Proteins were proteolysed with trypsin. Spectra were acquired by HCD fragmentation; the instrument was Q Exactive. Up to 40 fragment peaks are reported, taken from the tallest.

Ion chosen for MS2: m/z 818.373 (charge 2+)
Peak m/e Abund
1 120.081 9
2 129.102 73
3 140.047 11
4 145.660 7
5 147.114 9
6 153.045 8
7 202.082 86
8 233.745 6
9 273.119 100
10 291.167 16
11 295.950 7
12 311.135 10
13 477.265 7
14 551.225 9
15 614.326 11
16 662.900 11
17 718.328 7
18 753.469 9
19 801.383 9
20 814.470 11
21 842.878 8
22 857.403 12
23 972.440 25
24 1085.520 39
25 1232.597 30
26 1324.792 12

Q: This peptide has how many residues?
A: The peptide has 15 residues.

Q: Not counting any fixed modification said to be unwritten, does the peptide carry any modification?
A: No modifications to list.

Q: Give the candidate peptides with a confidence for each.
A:
#1 SNAMFLDQDHSVGSK (0.99)

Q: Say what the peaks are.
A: 120.081 = imm. F | 129.102 = y_1-H2O | 147.114 = y_1 | 202.082 = b_2 | 273.119 = b_3 | 291.167 = y_3 | 477.265 = y_5 | 551.225 = b_5 | 614.326 = y_6 | 857.403 = y_8 | 972.440 = y_9 | 1085.520 = y_10 | 1232.597 = y_11

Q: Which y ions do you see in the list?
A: y1, y3, y5, y6, y8, y9, y10 and y11.